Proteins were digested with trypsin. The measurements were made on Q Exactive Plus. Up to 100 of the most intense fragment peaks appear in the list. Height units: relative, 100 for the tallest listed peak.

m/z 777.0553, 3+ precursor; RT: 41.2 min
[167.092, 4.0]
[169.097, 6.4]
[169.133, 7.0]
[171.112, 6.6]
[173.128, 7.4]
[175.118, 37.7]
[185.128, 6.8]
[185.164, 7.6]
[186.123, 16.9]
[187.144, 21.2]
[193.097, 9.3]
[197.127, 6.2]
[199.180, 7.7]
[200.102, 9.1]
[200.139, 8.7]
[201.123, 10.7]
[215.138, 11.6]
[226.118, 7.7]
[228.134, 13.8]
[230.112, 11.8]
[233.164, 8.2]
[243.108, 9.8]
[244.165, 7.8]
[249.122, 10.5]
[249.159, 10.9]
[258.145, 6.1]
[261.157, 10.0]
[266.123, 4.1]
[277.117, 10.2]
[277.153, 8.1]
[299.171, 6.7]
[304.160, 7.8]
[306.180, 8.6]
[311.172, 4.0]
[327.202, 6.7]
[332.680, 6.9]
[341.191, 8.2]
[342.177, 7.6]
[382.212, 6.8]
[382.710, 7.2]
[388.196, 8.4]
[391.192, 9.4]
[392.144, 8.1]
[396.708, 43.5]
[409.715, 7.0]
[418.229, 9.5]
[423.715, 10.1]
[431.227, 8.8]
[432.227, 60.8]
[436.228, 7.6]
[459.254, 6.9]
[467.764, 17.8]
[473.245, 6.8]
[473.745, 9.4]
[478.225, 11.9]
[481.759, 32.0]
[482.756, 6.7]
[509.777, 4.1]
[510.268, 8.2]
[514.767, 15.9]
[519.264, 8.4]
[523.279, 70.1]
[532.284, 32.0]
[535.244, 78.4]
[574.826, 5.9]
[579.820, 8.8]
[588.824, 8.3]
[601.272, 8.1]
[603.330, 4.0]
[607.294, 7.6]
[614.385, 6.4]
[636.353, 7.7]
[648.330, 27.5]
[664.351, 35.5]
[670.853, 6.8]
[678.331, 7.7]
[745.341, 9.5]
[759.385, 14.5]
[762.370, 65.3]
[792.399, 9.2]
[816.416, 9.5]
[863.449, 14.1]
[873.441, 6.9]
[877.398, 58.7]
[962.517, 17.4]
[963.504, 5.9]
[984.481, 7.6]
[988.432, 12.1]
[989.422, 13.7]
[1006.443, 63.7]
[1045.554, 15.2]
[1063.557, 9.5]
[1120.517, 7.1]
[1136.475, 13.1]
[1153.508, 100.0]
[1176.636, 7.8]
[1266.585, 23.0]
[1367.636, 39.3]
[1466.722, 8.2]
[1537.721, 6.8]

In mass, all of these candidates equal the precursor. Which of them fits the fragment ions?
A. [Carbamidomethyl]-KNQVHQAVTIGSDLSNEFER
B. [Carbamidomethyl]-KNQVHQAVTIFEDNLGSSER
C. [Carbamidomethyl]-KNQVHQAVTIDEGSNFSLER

[Carbamidomethyl]-KNQVHQAVTIFEDNLGSSER, labeled B.

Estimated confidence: 0.85
Annotation:
| m/z | ion |
|---|---|
| 175.12 | y1 |
| 304.16 | y2 |
| 391.19 | y3 |
| 478.23 | y4 |
| 535.24 | y5 |
| 648.33 | y6 |
| 762.37 | y7 |
| 877.40 | y8 |
| 1006.44 | y9 |
| 1153.51 | y10 |
| 1266.59 | y11 |
| 1367.64 | y12 |
| 1466.72 | y13 |
| 186.12 | b1 |
| 664.35 | b5 |
| 332.68 | b5(2+) |
| 792.40 | b6 |
| 396.71 | b6(2+) |
| 863.45 | b7 |
| 432.23 | b7(2+) |
| 962.52 | b8 |
| 481.76 | b8(2+) |
| 1063.56 | b9 |
| 532.28 | b9(2+) |
| 1176.64 | b10 |
| 588.82 | b10(2+) |
| 745.34 | y7-NH3 |
| 988.43 | y9-H2O |
| 989.42 | y9-NH3 |
| 1136.48 | y10-NH3 |
| 510.27 | b4-NH3 |
| 388.20 | b6-NH3(2+) |
| 423.72 | b7-NH3(2+) |
| 473.25 | b8-NH3(2+) |
| 1045.55 | b9-H2O |
| 523.28 | b9-H2O(2+) |
| 579.82 | b10-H2O(2+) |
| 636.35 | a5 |
| 171.11 | internal-AV |
| 173.13 | internal-VT-CO |
| 187.14 | internal-TI-CO |
| 197.13 | internal-TI-H2O |
| 200.10 | internal-QA |
| 200.14 | internal-QV-CO |
| 201.12 | internal-VT |
| 215.14 | internal-TI |
| 228.13 | internal-QV |
| 233.16 | internal-IF-CO |
| 243.11 | internal-NQ |
| 249.12 | internal-FE-CO |
| 258.15 | internal-LGS |
| 261.16 | internal-IF |
| 266.12 | internal-HQ |
| 277.12 | internal-FE |
| 299.17 | internal-QAV |
| 342.18 | internal-NQV |
| 392.14 | internal-FED |
| 436.23 | internal-VHQA |